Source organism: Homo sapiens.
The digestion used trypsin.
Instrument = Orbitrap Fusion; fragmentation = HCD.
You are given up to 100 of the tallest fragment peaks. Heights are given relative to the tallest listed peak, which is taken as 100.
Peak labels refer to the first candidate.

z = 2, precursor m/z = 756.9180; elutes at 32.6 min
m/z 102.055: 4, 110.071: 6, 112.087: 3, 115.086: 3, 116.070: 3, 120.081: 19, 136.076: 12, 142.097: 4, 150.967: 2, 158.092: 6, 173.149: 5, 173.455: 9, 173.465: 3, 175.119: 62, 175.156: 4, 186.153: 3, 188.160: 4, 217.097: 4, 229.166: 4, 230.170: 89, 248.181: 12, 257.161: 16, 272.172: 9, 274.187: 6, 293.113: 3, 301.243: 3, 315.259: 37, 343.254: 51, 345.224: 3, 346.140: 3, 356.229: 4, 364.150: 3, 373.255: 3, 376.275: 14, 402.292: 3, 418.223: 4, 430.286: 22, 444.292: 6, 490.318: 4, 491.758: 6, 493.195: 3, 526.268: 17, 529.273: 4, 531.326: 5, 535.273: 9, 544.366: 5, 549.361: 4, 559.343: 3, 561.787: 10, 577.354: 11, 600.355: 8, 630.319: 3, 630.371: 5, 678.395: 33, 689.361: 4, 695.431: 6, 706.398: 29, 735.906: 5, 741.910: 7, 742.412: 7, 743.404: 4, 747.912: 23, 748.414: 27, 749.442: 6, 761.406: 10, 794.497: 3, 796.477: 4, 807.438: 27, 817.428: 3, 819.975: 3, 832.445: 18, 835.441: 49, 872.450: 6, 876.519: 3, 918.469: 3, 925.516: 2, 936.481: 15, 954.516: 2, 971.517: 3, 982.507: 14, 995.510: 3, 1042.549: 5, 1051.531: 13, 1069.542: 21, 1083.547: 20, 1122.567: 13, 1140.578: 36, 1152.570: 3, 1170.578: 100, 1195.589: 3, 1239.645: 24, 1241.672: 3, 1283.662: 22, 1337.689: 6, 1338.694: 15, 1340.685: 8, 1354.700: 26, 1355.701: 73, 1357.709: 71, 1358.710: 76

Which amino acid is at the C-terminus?
It is arginine (R).

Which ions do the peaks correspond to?
102.055: imm. E, 112.087: imm. R-NH3, 120.081: imm. F, 158.092: y1-NH3, 175.119: y1, 230.170: intact tag, 257.161: y2-NH3, 274.187: y2, 315.259: a1, 343.254: b1, 346.140: internal SFE-H2O, 356.229: y3-NH3, 364.150: internal SFE, 373.255: y3, 402.292: a2, 430.286: b2, 444.292: y4, 493.195: internal SFEE, 531.326: y5, 549.361: a3, 559.343: b3-H2O, 577.354: b3, 678.395: y6, 706.398: b4, 747.912: p-H2O^2, 748.414: p-H2O^2 iso1, 807.438: y7, 817.428: b5-H2O, 835.441: b5, 918.469: y8-H2O, 936.481: y8, 954.516: a6, 982.507: b6, 1051.531: b7-H2O, 1069.542: b7, 1083.547: y9, 1122.567: b8-H2O, 1140.578: b8, 1152.570: y10-H2O, 1170.578: y10, 1239.645: b9

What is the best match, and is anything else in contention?
(tmt)-ISFEEFSAVVR
Certainty: 99%
Next best: -